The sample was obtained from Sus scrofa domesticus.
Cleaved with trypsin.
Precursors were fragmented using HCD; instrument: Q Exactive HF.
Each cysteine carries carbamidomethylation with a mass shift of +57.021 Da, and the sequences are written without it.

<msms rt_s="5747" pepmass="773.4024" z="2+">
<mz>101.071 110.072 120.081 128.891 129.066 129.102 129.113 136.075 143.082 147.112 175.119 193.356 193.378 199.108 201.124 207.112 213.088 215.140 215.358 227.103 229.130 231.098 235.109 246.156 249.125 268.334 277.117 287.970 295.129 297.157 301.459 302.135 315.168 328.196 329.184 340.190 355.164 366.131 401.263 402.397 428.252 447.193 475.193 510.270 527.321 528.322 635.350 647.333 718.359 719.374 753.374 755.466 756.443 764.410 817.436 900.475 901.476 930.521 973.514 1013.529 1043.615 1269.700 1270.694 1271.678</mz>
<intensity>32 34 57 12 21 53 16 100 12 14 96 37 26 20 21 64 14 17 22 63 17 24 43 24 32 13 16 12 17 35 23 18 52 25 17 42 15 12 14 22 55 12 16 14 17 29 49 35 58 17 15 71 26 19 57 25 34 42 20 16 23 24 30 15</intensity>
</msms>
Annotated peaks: 175.12 [y_1], 510.27 [y_4], 647.33 [y_5], 718.36 [y_6], 817.44 [y_7], 930.52 [y_8], 1043.62 [y_9], 1269.70 [y_11], 635.35 [y_11^2+], 277.12 [b_2], 249.13 [a_2], 764.41 [precursor-H2O^2+], 340.19 [internal PEL], 110.07 [imm H], 120.08 [imm F], 129.11 [imm R], 136.08 [imm Y], 1270.69 [y_11 M+1]
Suggested sequence: FEPELLVAHAYTR (almost certain, 99%)
Formula: C72H108N18O20 | Calculated monoisotopic mass: 1544.7987 Da | Precursor mass error: -5.5 ppm | Share of listed intensity explained: 39% | Bonds covered: 8 of 12 | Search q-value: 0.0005 | Precursor neutral mass: 1544.790 Da | Order taken from the database: F1-E2, P3-E4, A10-T12